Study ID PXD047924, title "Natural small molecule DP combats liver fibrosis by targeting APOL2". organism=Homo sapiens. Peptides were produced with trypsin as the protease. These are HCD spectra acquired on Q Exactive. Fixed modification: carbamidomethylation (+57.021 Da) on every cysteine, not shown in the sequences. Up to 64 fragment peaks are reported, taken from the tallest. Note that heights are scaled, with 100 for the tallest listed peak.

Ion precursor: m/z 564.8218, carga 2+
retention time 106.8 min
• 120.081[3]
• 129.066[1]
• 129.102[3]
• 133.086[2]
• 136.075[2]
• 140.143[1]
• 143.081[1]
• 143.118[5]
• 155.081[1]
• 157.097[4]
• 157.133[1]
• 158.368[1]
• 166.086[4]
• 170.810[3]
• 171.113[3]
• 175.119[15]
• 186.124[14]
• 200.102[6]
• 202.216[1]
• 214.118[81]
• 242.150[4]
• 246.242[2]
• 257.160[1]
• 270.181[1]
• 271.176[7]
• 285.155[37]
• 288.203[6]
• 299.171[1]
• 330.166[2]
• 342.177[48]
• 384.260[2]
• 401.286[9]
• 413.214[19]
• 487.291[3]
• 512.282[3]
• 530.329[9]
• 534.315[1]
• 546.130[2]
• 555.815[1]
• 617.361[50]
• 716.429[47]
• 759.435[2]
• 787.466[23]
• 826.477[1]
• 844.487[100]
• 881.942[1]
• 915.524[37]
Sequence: [Carbamyl]-GLAGAVSELLR
Reliability: highly likely, 90%
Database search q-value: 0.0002; Source protein: Talin-1 (TLN1, Q9Y490); Measured neutral mass: 1127.629 Da; Order not fixed by the main ion series: G1-L2
Matched peaks:
  844.49 y8
  214.12 b2
  617.36 y5
  342.18 b4
  716.43 y6
  285.16 b3
  915.52 y9
  787.47 y7
  413.21 b5
  175.12 y1
  186.12 a2
  530.33 y4
  401.29 y3
  271.18 y2-NH3
  200.10 AGA internal
  288.20 y2
  143.12 AV-CO internal
  242.15 LAG internal
  512.28 b6
  171.11 AV internal
  330.17 SEL internal
  384.26 y3-NH3
  826.48 y8-H2O
  299.17 AGAV internal
  129.07 AG internal
  555.82 parent-H2O(2+)
  257.16 a3